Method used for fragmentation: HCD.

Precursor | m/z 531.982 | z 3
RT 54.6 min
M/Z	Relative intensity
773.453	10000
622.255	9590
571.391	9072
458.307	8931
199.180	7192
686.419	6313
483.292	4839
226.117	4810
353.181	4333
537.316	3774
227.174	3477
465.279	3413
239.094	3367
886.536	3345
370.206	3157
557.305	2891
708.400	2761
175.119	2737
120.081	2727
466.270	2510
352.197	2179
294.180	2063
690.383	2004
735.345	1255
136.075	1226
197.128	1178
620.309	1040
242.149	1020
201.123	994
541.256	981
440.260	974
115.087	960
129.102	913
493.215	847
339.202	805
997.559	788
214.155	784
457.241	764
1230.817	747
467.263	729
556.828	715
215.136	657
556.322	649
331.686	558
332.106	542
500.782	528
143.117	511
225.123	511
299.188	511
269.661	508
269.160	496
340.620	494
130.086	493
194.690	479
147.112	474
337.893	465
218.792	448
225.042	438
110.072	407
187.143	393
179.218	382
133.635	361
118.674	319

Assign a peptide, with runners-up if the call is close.
QLQLPQLSDLGLLR (99%)

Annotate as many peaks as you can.
773.453 is y7, 571.391 is y5, 458.307 is y4, 199.180 is int(LL-CO), 686.419 is y6, 483.292 is b4, 226.117 is int(PQ), 353.181 is b3-NH3, 227.174 is int(LL), 465.279 is b4-H2O, 886.536 is y8, 370.206 is b3, 708.400 is b6, 175.119 is y1, 466.270 is b4-NH3, 352.197 is b3-H2O, 690.383 is b6-H2O, 242.149 is b2, 201.123 is int(LS), 339.202 is int(QLP), 997.559 is y9-NH3, 214.155 is a2, 467.263 is int(QLPQ), 556.828 is y10++ iso1, 556.322 is y10++, 225.123 is b2-NH3

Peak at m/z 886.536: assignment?
m/z 886.536: y8, the last 8 residues (LSDLGLLR), charge 1+.

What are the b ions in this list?
b2, b3, b4 and b6.